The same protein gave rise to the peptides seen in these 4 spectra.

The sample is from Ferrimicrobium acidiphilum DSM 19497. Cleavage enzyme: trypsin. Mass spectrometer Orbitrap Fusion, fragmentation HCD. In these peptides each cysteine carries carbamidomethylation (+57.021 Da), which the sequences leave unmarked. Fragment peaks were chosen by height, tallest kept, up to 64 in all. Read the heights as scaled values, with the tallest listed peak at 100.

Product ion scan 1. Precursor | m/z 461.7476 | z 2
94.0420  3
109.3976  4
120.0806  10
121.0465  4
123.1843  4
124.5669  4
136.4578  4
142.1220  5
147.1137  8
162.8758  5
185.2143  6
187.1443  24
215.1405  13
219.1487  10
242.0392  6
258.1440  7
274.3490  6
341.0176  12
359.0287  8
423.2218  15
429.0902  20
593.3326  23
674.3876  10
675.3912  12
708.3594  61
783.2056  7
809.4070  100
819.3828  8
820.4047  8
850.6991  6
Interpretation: ITDGLFEK
Match probability: 99%
Assigned peaks:
94.0420  3 <unassigned>
109.3976  4 <unassigned>
120.0806  10 <imm. F>
121.0465  4 <unassigned>
123.1843  4 <unassigned>
124.5669  4 <unassigned>
136.4578  4 <unassigned>
142.1220  5 <unassigned>
147.1137  8 <y1>
162.8758  5 <unassigned>
185.2143  6 <unassigned>
187.1443  24 <a2>
215.1405  13 <b2>
219.1487  10 <unassigned>
242.0392  6 <unassigned>
258.1440  7 <y2-H2O>
274.3490  6 <unassigned>
341.0176  12 <unassigned>
359.0287  8 <unassigned>
423.2218  15 <y3>
429.0902  20 <unassigned>
593.3326  23 <y5>
674.3876  10 <unassigned>
675.3912  12 <unassigned>
708.3594  61 <y6>
783.2056  7 <unassigned>
809.4070  100 <y7>
819.3828  8 <unassigned>
820.4047  8 <unassigned>
850.6991  6 <unassigned>

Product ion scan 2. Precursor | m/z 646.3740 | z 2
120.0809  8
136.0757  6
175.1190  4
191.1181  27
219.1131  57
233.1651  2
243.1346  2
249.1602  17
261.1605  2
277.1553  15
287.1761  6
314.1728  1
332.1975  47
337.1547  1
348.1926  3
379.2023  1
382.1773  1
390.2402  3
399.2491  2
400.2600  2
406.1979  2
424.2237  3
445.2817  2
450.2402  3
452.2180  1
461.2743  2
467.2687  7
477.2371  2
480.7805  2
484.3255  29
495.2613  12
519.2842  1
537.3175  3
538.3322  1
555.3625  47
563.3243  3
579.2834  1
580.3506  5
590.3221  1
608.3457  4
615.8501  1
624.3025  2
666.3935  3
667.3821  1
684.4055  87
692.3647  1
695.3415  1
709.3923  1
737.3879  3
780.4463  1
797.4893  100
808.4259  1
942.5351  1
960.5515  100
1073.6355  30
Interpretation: AFLYLEAPVLR
Match probability: 99%
Assigned peaks:
120.0809  8 <imm. F>
136.0757  6 <imm. Y>
175.1190  4 <y1>
191.1181  27 <a2>
219.1131  57 <b2>
233.1651  2 <FL-CO internal>
243.1346  2 <LE internal>
249.1602  17 <LY-CO internal>
261.1605  2 <FL internal>
277.1553  15 <LY internal>
287.1761  6 <unassigned>
314.1728  1 <LEA internal>
332.1975  47 <b3>
337.1547  1 <unassigned>
348.1926  3 <unassigned>
379.2023  1 <unassigned>
382.1773  1 <unassigned>
390.2402  3 <y7-H2O++>
399.2491  2 <y7++>
400.2600  2 <unassigned>
406.1979  2 <YLE internal>
424.2237  3 <FLY internal>
445.2817  2 <unassigned>
450.2402  3 <unassigned>
452.2180  1 <unassigned>
461.2743  2 <unassigned>
467.2687  7 <a4>
477.2371  2 <YLEA internal>
480.7805  2 <y8++>
484.3255  29 <y4>
495.2613  12 <b4>
519.2842  1 <LYLE internal>
537.3175  3 <y9++>
538.3322  1 <y5-NH3>
555.3625  47 <y5>
563.3243  3 <unassigned>
579.2834  1 <unassigned>
580.3506  5 <a5>
590.3221  1 <unassigned>
608.3457  4 <b5>
615.8501  1 <unassigned>
624.3025  2 <unassigned>
666.3935  3 <y6-H2O>
667.3821  1 <y6-NH3>
684.4055  87 <y6>
692.3647  1 <unassigned>
695.3415  1 <unassigned>
709.3923  1 <a6>
737.3879  3 <b6>
780.4463  1 <unassigned>
797.4893  100 <y7>
808.4259  1 <b7>
942.5351  1 <y8-H2O>
960.5515  100 <y8>
1073.6355  30 <y9>

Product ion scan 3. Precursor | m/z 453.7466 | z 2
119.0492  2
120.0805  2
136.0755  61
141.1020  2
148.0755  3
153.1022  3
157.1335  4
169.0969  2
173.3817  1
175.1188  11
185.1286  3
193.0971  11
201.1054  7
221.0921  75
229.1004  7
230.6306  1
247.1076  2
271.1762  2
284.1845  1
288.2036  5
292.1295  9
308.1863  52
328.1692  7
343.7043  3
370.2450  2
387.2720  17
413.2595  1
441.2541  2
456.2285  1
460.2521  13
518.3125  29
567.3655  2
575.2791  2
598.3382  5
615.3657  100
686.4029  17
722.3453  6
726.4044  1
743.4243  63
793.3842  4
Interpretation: YGAPMVIR
Match probability: 99%
Assigned peaks:
119.0492  2 <unassigned>
120.0805  2 <unassigned>
136.0755  61 <imm. Y>
141.1020  2 <AP-CO internal>
148.0755  3 <unassigned>
153.1022  3 <unassigned>
157.1335  4 <unassigned>
169.0969  2 <AP internal>
173.3817  1 <unassigned>
175.1188  11 <y1>
185.1286  3 <unassigned>
193.0971  11 <a2>
201.1054  7 <PM-CO internal>
221.0921  75 <b2>
229.1004  7 <PM internal>
230.6306  1 <unassigned>
247.1076  2 <unassigned>
271.1762  2 <y2-NH3>
284.1845  1 <unassigned>
288.2036  5 <y2>
292.1295  9 <b3>
308.1863  52 <y5++>
328.1692  7 <PMV internal>
343.7043  3 <y6++>
370.2450  2 <y3-NH3>
387.2720  17 <y3>
413.2595  1 <unassigned>
441.2541  2 <PMVI internal>
456.2285  1 <unassigned>
460.2521  13 <unassigned>
518.3125  29 <y4>
567.3655  2 <unassigned>
575.2791  2 <unassigned>
598.3382  5 <y5-NH3>
615.3657  100 <y5>
686.4029  17 <y6>
722.3453  6 <unassigned>
726.4044  1 <y7-NH3>
743.4243  63 <y7>
793.3842  4 <unassigned>
Further peaks fit a co-eluting peptide: LAFDPTSR, charge 2, m/z 453.74; its peaks: 185.1286 -> b2 | 460.2521 -> y4 | 575.2791 -> y5 | 722.3453 -> y6 | 793.3842 -> y7

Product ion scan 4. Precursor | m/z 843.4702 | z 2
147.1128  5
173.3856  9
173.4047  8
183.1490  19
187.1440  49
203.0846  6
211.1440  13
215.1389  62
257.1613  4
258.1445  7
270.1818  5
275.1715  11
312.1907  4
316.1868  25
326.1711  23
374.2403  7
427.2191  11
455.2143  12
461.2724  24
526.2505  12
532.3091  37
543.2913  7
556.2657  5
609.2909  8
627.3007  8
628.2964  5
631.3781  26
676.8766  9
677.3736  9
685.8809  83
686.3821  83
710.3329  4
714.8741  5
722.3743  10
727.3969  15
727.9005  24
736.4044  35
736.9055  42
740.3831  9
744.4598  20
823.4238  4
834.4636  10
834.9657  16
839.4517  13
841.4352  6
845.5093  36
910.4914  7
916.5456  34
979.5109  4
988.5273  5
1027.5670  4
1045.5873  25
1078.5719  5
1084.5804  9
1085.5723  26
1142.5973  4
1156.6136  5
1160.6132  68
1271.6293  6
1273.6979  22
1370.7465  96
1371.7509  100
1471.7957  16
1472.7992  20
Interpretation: TLTPLDEATLVASVQK
Match probability: 99%
Assigned peaks:
147.1128  5 <y1>
173.3856  9 <unassigned>
173.4047  8 <unassigned>
183.1490  19 <PL-CO internal>
187.1440  49 <a2>
203.0846  6 <unassigned>
211.1440  13 <PL internal>
215.1389  62 <b2>
257.1613  4 <y2-H2O>
258.1445  7 <y2-NH3>
270.1818  5 <unassigned>
275.1715  11 <y2>
312.1907  4 <LTP internal>
316.1868  25 <b3>
326.1711  23 <PLD internal>
374.2403  7 <y3>
427.2191  11 <TPLD internal>
455.2143  12 <PLDE internal>
461.2724  24 <y4>
526.2505  12 <PLDEA internal>
532.3091  37 <y5>
543.2913  7 <unassigned>
556.2657  5 <unassigned>
609.2909  8 <unassigned>
627.3007  8 <PLDEAT internal>
628.2964  5 <unassigned>
631.3781  26 <y6>
676.8766  9 <y13-H2O++>
677.3736  9 <y13-NH3++>
685.8809  83 <y13++>
686.3821  83 <y13++ 13C>
710.3329  4 <unassigned>
714.8741  5 <unassigned>
722.3743  10 <unassigned>
727.3969  15 <y14-H2O++>
727.9005  24 <y14-H2O++ 13C>
736.4044  35 <y14++>
736.9055  42 <y14++ 13C>
740.3831  9 <unassigned>
744.4598  20 <y7>
823.4238  4 <b8-H2O>
834.4636  10 <prec-H2O++>
834.9657  16 <prec-H2O++ 13C>
839.4517  13 <unassigned>
841.4352  6 <b8>
845.5093  36 <y8>
910.4914  7 <unassigned>
916.5456  34 <y9>
979.5109  4 <unassigned>
988.5273  5 <unassigned>
1027.5670  4 <unassigned>
1045.5873  25 <y10>
1078.5719  5 <unassigned>
1084.5804  9 <unassigned>
1085.5723  26 <unassigned>
1142.5973  4 <y11-H2O>
1156.6136  5 <unassigned>
1160.6132  68 <y11>
1271.6293  6 <unassigned>
1273.6979  22 <y12>
1370.7465  96 <y13>
1371.7509  100 <y13 13C>
1471.7957  16 <y14>
1472.7992  20 <y14 13C>

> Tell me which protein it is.
Pyruvate dehydrogenase E1 component subunit beta (pdhB, A0A0D8FUC0).

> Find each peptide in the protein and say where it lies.
ITDGLFEK (40-47), YGAPMVIR (109-116), TLTPLDEATLVASVQK (239-254), AFLYLEAPVLR (282-292).

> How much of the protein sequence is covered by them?
Out of 326 residues, 43; that is 13%.